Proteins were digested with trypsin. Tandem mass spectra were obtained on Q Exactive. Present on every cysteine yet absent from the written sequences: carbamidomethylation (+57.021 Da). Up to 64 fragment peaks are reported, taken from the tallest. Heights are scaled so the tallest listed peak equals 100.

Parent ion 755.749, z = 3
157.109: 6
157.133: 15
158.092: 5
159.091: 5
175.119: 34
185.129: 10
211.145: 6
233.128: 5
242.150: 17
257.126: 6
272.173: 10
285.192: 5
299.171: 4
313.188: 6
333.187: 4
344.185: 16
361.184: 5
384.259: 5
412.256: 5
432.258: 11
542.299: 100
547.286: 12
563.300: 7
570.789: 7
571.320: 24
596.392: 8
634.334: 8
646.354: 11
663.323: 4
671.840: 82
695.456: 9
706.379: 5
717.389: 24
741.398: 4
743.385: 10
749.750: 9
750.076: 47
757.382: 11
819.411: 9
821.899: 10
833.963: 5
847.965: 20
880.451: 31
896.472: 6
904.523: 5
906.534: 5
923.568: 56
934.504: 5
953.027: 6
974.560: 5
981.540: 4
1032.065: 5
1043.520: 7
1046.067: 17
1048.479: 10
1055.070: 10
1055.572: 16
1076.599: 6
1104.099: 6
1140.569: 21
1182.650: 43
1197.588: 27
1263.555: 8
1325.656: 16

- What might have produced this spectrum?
  RGAIVVVLDSGDGLRGEPLGER
Conf.: high, 99%

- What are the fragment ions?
  y1-H2O (157.109); internal AI-CO (157.133); y1-NH3 (158.092); y1 (175.119); internal AI (185.129); internal PL (211.145); internal GAI (242.150); y3 (361.184); y10++ (542.299); y5 (571.320); b6 (596.392); y13-NH3++ (663.323); y13++ (671.840); b7 (695.456); p-H2O+++ (749.750); p-NH3+++ (750.076); y7 (757.382); b17++ (847.965); b9-NH3 (906.534); b9 (923.568); y18++ (934.504); b19++ (953.027); b20++ (981.540); b21++ (1046.067); y21++ (1055.070); y21++ isotope (1055.572); b12 (1182.650); y13-NH3 (1325.656)
Probably co-isolated: TAYTLRPDDDDWGQAGTMVR, 3+, precursor 756.68. Ions: y5 (563.300); y6 (634.334); y8 (819.411); b11 (1263.555)